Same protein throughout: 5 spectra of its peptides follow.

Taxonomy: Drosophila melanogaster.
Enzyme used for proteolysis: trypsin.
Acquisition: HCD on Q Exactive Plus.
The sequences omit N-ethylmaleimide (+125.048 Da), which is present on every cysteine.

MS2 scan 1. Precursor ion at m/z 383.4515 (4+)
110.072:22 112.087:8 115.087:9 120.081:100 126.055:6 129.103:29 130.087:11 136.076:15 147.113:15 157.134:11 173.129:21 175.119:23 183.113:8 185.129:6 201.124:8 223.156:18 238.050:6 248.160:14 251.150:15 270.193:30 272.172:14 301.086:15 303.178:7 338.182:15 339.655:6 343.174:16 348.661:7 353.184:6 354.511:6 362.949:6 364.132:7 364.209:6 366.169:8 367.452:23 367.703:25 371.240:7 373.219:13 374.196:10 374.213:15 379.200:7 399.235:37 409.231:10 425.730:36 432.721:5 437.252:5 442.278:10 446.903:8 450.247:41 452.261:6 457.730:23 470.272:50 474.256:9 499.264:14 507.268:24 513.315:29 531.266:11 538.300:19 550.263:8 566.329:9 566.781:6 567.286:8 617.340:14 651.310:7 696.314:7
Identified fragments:
ion	m/z
F immonium	120.08
b4+	470.27
b3+	399.24
y7-CH4SO++	425.73
b2+	270.19
y1-H2O+	129.10
precursor-CH4SO++++ isotope	367.70
y7++	457.73
precursor-CH4SO++++	367.45
H immonium	110.07
y1+	147.11
b5+	617.34
y2+	248.16
y8-CH4SO++	499.26
y8++	531.27
y1-NH3+	130.09
a4+	442.28
y4+	474.26
R-NH3 immonium	112.09
y9++ isotope	567.29
a3+	371.24
b8+++	353.18
y9++	566.78
y8+++	354.51
b4-H2O+	452.26
Assignment: RLEAFM[Oxidation]HRPETK (confidence 99%)

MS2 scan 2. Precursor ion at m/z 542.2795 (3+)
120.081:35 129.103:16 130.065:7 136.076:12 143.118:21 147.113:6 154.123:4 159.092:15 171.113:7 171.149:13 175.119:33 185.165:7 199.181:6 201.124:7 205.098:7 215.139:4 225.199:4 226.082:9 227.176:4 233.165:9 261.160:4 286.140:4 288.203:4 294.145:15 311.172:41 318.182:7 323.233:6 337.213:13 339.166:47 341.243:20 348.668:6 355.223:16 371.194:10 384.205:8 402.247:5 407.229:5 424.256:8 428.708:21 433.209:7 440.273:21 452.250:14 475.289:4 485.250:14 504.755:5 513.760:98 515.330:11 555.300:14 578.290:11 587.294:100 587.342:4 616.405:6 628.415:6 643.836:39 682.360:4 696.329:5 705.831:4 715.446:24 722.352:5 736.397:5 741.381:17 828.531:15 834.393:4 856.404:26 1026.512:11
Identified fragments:
ion	m/z
y9++	587.29
y8++	513.76
b3+	339.17
a3+	311.17
y10++	643.84
F immonium	120.08
y1+	175.12
y6+	856.40
internal GL-CO	143.12
y6++	428.71
y3+	440.27
y5+	741.38
W immonium	159.09
y4+	555.30
b4+	452.25
y7++	485.25
y8+	1026.51
y9-H2O++	578.29
y5++	371.19
internal LF-CO	233.17
b2+	226.08
a4+	424.26
internal FGLD	433.21
internal GL	171.11
internal FG	205.10
internal LFG	318.18
internal IL-CO	199.18
y8-H2O++	504.76
internal IL	227.18
internal GLD	286.14
internal LF	261.16
Assignment: [Gln->pyro-Glu]-QNILFGLDWDKHR (confidence 99%)

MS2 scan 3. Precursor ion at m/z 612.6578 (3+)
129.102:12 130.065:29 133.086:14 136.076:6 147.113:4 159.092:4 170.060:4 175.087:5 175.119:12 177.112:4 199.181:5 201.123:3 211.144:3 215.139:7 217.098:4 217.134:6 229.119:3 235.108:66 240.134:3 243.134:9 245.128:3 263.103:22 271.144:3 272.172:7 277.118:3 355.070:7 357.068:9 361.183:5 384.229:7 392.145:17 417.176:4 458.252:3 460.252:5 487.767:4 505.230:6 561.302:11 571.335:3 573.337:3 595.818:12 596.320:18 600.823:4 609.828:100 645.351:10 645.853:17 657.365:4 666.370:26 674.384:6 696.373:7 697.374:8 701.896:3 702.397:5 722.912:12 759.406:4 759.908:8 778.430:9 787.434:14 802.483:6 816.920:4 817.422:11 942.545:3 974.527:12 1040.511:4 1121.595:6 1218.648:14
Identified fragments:
ion	m/z
y11++	609.83
a2+	235.11
y12++	666.37
b2+	263.10
b3+	392.15
y14++	787.43
y11+	1218.65
y9+	974.53
y1+	175.12
y13++	722.91
y10++	561.30
internal EL	243.13
y14-H2O++	778.43
internal TI	215.14
y6+	674.38
internal PF-CO	217.13
y7+	802.48
y10+	1121.60
b4+	505.23
y4+	460.25
y3+	361.18
internal PFGD	417.18
y11-H2O++	600.82
y9++	487.77
internal PF	245.13
y5+	573.34
internal FE	277.12
internal LP	211.14
Assignment: DFELLPFGDKTIVGER (confidence 99%)

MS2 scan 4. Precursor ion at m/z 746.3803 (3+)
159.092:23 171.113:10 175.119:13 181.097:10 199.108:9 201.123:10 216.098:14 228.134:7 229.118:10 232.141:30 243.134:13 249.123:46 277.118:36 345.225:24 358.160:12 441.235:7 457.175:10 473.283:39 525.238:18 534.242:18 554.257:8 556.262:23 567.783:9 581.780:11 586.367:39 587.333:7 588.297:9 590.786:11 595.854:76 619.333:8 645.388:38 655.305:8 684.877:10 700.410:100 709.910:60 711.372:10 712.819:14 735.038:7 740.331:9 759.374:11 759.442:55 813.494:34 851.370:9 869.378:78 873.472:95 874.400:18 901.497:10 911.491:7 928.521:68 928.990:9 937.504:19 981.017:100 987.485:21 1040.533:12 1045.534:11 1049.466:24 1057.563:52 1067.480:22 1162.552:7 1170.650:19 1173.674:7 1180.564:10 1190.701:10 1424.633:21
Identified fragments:
ion	m/z
y6+	700.41
b7+	869.38
y8+	928.52
y9+	1057.56
y5+	586.37
y4+	473.28
y7+	813.49
y2+	232.14
b9-H2O+	1049.47
y3+	345.23
W immonium	159.09
internal PTLED	556.26
b9+	1067.48
b12+	1424.63
y10+	1170.65
b9++	534.24
b9-H2O++	525.24
b12++	712.82
y1+	175.12
internal LE	243.13
internal LED	358.16
y9-NH3+	1040.53
b10-H2O++	581.78
b10++	590.79
internal LG	171.11
internal SL	201.12
internal PT-H2O	181.10
y12++	684.88
b10+	1180.56
internal DI	229.12
b6+	740.33
internal PT	199.11
b7-H2O+	851.37
b11++	655.31
internal IN	228.13
internal LEPT	441.24
b10-H2O+	1162.55
y8-NH3+	911.49
Assignment: WESHSLEPTLEDINLQLGR (confidence 99%)

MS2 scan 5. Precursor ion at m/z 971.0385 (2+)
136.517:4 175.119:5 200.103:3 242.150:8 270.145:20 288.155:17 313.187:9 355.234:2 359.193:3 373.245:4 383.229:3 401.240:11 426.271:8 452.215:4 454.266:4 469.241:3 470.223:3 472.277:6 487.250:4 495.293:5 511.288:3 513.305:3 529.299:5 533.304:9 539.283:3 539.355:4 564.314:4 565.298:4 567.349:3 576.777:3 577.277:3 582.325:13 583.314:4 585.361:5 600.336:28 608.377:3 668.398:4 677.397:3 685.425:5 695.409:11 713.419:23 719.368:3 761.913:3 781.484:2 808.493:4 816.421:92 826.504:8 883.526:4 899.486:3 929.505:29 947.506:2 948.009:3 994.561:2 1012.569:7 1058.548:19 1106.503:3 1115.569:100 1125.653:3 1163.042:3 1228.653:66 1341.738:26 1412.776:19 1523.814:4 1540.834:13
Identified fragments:
ion	m/z
y11+	1115.57
y8+	816.42
y12+	1228.65
y9+	929.51
b6+	600.34
y13+	1341.74
b7+	713.42
b3-H2O+	270.15
y14+	1412.78
y10+	1058.55
b3+	288.16
b6-H2O+	582.33
y15+	1540.83
b4+	401.24
b7-H2O+	695.41
internal IQA	313.19
y5+	533.30
internal LIQA	426.27
b8+	826.50
internal IQ	242.15
b10+	1012.57
y1+	175.12
a7+	685.43
b5+	529.30
a4+	373.25
y15-NH3+	1523.81
b9+	883.53
b8-H2O+	808.49
b6-NH3+	583.31
b4-H2O+	383.23
b11+	1125.65
y7+	719.37
b5-H2O+	511.29
internal SGTL	359.19
y15-H2O++	761.91
internal QA	200.10
internal LIQ	355.23
b10-H2O+	994.56
Assignment: SSLIQAILGELPGESGTLR (confidence 99%)

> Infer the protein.
Multidrug resistance protein 4 (Mrp4, Q9VGM1).

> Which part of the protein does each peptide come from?
RLEAFMHRPETK (379-390), WESHSLEPTLEDINLQLGR (431-449), SSLIQAILGELPGESGTLR (464-482), QNILFGLDWDKHR (503-515), DFELLPFGDKTIVGER (528-543).

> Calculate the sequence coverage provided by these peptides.
Covered residues: 79/1316 (6%).